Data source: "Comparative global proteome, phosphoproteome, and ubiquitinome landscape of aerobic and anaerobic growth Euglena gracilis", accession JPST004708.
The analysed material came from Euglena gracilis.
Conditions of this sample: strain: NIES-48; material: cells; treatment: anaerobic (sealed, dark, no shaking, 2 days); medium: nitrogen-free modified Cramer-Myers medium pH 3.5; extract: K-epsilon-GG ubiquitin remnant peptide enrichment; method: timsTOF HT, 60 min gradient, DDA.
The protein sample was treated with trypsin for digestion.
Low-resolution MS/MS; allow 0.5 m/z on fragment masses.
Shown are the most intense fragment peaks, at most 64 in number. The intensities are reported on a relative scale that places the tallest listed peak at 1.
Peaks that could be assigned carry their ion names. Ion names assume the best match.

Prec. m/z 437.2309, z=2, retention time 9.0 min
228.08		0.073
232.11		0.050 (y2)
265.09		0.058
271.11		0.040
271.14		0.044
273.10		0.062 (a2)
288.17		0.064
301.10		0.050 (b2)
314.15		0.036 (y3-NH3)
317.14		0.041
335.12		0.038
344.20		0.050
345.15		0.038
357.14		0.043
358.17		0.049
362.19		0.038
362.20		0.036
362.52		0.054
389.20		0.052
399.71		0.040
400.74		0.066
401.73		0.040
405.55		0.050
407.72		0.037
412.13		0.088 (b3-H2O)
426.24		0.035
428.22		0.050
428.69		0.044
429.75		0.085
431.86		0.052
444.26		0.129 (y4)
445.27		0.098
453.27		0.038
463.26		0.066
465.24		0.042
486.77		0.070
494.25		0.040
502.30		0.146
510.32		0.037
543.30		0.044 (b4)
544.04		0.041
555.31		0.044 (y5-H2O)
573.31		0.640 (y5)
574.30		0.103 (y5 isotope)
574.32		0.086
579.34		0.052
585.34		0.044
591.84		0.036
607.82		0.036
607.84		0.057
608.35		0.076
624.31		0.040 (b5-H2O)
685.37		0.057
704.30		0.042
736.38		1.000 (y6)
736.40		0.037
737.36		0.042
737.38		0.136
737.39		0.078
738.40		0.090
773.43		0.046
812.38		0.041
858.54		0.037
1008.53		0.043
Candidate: HYEIVGR
Certainty: near certain
Alternatives: none close
Mods: none
Chemical formula: C39H60N12O11
Matched intensity: 45%
Backbone bonds with an ion: 5 of 6
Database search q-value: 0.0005
Order not fixed by the main ion series: G6-R7